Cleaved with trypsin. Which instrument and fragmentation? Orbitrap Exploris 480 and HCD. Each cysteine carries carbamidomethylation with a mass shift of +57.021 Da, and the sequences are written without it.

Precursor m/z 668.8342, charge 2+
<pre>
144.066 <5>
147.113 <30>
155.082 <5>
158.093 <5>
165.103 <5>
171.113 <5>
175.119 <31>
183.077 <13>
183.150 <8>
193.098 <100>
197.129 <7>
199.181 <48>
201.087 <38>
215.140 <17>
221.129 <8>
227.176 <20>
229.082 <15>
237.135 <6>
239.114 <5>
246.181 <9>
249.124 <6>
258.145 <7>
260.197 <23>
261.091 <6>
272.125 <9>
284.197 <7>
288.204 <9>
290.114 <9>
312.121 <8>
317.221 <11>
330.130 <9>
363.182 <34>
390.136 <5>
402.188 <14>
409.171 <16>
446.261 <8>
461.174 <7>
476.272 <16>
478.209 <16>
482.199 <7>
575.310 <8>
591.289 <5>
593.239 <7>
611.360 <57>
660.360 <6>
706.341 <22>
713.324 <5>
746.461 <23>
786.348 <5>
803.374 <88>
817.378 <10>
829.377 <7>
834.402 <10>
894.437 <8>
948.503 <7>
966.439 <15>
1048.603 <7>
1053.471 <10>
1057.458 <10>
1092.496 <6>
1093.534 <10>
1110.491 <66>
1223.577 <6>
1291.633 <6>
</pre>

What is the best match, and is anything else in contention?
LLGSYPIDDGMR 99%

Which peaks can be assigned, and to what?
158.093 is y_1-NH3 | 175.119 is y_1 | 199.181 is a_2 | 227.176 is b_2 | 258.145 is internal-LGS | 284.197 is b_3 | 363.182 is y_3 | 402.188 is y_7^2+ | 478.209 is y_4 | 593.239 is y_5 | 786.348 is y_7-NH3 | 803.374 is y_7 | 966.439 is y_8 | 1053.471 is y_9 | 1110.491 is y_10 | 1223.577 is y_11

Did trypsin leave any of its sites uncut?
None were missed.

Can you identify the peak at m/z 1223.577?
m/z 1223.577 is assigned as y_11, that is, the last 11 residues (LGSYPIDDGMR), charge 1+.

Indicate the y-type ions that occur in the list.
y1, y3, y4, y5, y7, y8, y9, y10 and y11.